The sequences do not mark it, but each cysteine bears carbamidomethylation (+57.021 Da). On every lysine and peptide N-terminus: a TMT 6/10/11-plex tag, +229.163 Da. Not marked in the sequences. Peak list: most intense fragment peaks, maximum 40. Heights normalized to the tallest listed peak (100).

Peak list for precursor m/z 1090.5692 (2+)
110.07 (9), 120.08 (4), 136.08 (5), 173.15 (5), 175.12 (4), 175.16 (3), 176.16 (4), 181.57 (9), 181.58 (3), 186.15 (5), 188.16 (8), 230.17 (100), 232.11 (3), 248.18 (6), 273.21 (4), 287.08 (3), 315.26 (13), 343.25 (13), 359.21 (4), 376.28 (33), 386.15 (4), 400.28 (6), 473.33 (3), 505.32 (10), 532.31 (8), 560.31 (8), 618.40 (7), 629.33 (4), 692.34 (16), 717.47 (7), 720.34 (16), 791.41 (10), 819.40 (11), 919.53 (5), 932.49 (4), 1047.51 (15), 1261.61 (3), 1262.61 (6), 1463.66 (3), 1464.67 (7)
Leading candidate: LGCCVIDVDSDVLEK (0.99)
Mods: only the fixed ones
Calculated mass: 2179.1270 Da
Intensity explained: 73%
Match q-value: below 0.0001
Protein match: Threonine synthase-like 1 (Thnsl1, Q8BH55)
Precursor neutral mass: 2179.124 Da
Peaks accounted for:
ion	m/z
y1+	376.28
y2+	505.32
y3+	618.40
y4+	717.47
y6+	919.53
b1+	343.25
b2+	400.28
b3+	560.31
b4+	720.34
b5+	819.40
b6+	932.49
b7+	1047.51
b9+	1261.61
b11+	1463.66
a1+	315.26
a3+	532.31
a4+	692.34
a5+	791.41
intact tag	230.17

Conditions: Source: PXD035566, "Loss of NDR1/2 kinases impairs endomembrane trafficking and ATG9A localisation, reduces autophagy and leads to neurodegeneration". The biological material was derived from Mus musculus. The sample: strain: C57BL/6J background; material: hippocampus; time: postnatal day 20; extract: total proteome (phospho-enrichment flow-through), high-pH reversed-phase fraction; tmt mix: 5 control and 5 Ndr1/2 double knockout hippocampi; fraction: high-pH fraction 4. The sample was digested using trypsin. Note that the data were acquired on Orbitrap Eclipse with HCD fragmentation.